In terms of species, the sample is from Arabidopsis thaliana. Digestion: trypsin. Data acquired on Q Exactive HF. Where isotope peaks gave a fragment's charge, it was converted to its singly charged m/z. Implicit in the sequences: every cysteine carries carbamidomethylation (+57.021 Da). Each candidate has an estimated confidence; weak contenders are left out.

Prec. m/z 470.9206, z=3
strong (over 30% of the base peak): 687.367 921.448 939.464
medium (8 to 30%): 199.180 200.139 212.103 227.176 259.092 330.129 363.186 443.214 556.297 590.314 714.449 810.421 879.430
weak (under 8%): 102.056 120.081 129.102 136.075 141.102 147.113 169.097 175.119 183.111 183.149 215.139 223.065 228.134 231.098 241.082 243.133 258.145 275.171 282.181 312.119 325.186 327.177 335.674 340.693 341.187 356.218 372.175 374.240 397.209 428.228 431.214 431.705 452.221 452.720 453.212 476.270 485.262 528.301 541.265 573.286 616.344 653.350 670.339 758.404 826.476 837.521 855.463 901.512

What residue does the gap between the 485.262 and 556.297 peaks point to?
Spacing 71.035 -> alanine (A), residue mass 71.037.

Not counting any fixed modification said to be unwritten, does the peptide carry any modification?
No modifications to list.

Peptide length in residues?
Residues: 13.

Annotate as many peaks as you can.
147.113 [y1]; 363.186 [y3]; 476.270 [y4]; 590.314 [y5]; 687.367 [y6]; 758.404 [y7]; 855.463 [y8]; 428.228 [y8++]; 227.176 [b2]; 356.218 [b3]; 485.262 [b4]; 556.297 [b5]; 653.350 [b6]; 129.102 [y1-H2O]; 258.145 [y2-H2O]; 573.286 [y5-NH3]; 670.339 [y6-NH3]; 335.674 [y6-NH3++]; 199.180 [a2]; 528.301 [a5]; 312.119 [EEA-H2O internal]; 325.186 [PNI internal]; 330.129 [EEA internal]; 372.175 [IEE internal]; 443.214 [IEEA internal]; 541.265 [PNISE internal]; 102.056 [Imm-E]

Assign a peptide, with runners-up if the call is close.
IIEEAPAPNISEK
Estimated probability: 0.99